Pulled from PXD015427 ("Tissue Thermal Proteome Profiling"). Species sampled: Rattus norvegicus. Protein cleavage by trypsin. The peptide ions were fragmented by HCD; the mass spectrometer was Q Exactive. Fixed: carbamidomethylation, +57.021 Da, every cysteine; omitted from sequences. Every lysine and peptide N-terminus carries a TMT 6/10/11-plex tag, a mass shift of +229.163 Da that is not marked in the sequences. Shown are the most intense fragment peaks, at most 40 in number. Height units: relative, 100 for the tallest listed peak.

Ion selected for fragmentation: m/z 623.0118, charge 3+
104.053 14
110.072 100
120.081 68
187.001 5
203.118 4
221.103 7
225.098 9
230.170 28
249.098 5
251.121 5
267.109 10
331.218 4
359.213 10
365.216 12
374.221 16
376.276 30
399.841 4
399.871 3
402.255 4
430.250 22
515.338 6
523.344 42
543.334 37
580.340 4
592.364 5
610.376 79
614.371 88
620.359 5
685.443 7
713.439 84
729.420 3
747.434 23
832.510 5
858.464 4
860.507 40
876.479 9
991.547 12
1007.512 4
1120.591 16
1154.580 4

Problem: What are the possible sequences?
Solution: EAIAVFMEHSFK
Reliability: 0.99
Lower-ranked matches: nothing close

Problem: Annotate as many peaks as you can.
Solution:
imm(H) 110.07
b4+ 614.37
b5+ 713.44
y3+ 610.38
imm(F) 120.08
y2+ 523.34
b6+ 860.51
b3+ 543.33
y1+ 376.28
intact tag 230.17
y4+ 747.43
b2+ 430.25
y4++ 374.22
b8+ 1120.59
imm(M) 104.05
b7+ 991.55
y4-H2O++ 365.22
b1+ 359.21
int(EH) 267.11
int(HS) 225.10
y5+ 876.48
a5+ 685.44
a3+ 515.34
y3-H2O+ 592.36
int(EH-H2O) 249.10
a6+ 832.51
a1+ 331.22
y7+ 1154.58
y6+ 1007.51
a2+ 402.26
y5-H2O+ 858.46
y4-H2O+ 729.42

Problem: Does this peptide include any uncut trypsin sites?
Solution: No missed sites.

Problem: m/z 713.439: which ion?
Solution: The peak at m/z 713.439 is b5+: the first 5 residues (EAIAV), charge 1+.

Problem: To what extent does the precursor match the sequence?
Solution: The calculated value is m/z 623.0111, and the resulting error is +1.1 ppm.